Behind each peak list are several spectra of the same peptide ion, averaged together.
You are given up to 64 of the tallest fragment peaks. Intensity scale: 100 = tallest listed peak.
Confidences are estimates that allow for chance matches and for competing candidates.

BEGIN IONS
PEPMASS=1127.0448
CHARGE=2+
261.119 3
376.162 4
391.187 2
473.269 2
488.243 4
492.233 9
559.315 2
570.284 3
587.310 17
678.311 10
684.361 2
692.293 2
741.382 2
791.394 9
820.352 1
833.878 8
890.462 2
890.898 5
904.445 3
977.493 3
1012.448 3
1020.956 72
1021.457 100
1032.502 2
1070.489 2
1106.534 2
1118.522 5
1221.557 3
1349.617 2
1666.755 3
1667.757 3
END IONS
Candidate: LVPYNPGYQDESVLWTESR (99%)
Calculated monoisotopic mass: 2252.0750 Da | Bond coverage: 15 of 18
Peak identities:
m/z 261.119: int PY
m/z 391.187: y3+
m/z 473.269: b4+
m/z 492.233: y4+
m/z 559.315: a5+
m/z 570.284: b5-NH3+
m/z 587.310: b5+
m/z 678.311: y5+
m/z 684.361: b6+
m/z 692.293: int PYNPGY
m/z 741.382: b7+
m/z 791.394: y6+
m/z 833.878: y14++
m/z 890.462: y7+
m/z 890.898: y15++
m/z 904.445: b8+
m/z 977.493: y8+
m/z 1012.448: y17-NH3++
m/z 1020.956: y17++
m/z 1021.457: y17++ isotope
m/z 1032.502: b9+
m/z 1070.489: y18++
m/z 1106.534: y9+
m/z 1118.522: precursor-NH3++
m/z 1221.557: y10+
m/z 1349.617: y11+
m/z 1666.755: y14+
m/z 1667.757: y14+ isotope

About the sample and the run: Sample origin: Zea mays. Fragmentation was done with CID.